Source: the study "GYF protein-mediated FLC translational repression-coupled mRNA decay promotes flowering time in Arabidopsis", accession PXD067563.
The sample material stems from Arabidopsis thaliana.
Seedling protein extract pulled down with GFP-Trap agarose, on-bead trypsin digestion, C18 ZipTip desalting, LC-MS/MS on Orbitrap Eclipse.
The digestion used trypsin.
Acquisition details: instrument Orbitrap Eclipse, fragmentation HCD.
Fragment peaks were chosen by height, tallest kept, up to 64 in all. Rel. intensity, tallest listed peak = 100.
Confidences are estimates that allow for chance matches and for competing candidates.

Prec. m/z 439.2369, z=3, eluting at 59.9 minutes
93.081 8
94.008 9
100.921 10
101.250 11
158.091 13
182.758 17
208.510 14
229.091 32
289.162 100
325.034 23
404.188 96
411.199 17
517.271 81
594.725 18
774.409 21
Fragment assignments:
y3 289.162
y4 404.188
y5 517.271
y8 774.409
b2 229.091
y1-NH3 158.091
b4-H2O 411.199
Assignment: NNSLLSGIIDGGR
Est. probability: 90%
Mods: none | Theoretical neutral mass: 1314.6892 Da | Backbone bonds with an ion: 5 of 12 | Measured neutral mass: 1314.689 Da